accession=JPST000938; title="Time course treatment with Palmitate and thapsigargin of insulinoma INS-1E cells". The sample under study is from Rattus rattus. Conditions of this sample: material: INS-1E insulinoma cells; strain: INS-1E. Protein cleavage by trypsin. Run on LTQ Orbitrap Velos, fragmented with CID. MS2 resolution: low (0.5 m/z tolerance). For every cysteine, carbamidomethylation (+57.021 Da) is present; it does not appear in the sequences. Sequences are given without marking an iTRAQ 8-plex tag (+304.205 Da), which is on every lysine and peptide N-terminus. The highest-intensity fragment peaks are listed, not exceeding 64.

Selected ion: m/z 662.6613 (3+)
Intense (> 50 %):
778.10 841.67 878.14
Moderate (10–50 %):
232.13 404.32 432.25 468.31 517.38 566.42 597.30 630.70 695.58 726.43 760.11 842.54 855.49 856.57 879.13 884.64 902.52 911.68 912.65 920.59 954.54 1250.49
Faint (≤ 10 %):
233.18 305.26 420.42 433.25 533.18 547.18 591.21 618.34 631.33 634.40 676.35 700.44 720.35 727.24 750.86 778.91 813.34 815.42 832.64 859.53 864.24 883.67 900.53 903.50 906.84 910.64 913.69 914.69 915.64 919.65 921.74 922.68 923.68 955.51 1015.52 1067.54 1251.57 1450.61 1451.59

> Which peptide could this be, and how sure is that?
YEEEVLSREDAEGR
Confidence: near certain
Competing matches: n/a

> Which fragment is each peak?
y2 (232.13), y4 (432.25), y4 isotope (433.25), b1 (468.31), y5 (547.18), y10++ (566.42), b2 (597.30), y11++ (630.70), y6 (676.35), y12++ (695.58), b9++ (720.35), b3 (726.43), b3 isotope (727.24), y13-H2O++ (750.86), y13++ (760.11), b10++ (778.10), b11++ (813.34), y7-NH3 (815.42), b4 (855.49), b4 isotope (856.57), b12++ (878.14), b5 (954.54), b5 isotope (955.51), y9-NH3 (1015.52), b6 (1067.54)